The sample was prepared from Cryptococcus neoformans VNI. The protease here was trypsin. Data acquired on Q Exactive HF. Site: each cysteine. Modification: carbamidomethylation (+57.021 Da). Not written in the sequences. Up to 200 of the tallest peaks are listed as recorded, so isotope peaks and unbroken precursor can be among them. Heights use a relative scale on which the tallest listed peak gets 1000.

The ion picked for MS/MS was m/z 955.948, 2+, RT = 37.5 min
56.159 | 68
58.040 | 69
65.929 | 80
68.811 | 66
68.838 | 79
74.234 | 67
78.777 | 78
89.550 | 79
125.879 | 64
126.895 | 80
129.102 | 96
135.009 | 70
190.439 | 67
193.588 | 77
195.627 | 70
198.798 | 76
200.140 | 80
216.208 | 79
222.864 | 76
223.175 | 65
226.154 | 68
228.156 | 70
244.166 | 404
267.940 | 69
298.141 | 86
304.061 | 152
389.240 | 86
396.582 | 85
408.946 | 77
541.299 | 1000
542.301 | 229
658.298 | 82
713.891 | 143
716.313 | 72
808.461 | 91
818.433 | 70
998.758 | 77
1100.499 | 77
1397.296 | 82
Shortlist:
- AKEEEEEEEPAVPAEPK (high)
Calculated monoisotopic mass: 1909.8793 Da; Explained intensity: 47%; Cleavages seen: 5 of 16; Protein match: Elongation factor 1-gamma (CNAG_00417, J9VLI9); Taxon: Cryptococcus neoformans; Precursor neutral mass: 1909.881 Da
Fragment ions: y1-18 (129.102); b2 (200.140); y2-18 (226.154); y2 (244.166); internal EPA (298.141); y5 (541.299); y5 isotope (542.301); b6 (716.313); y8 (808.461)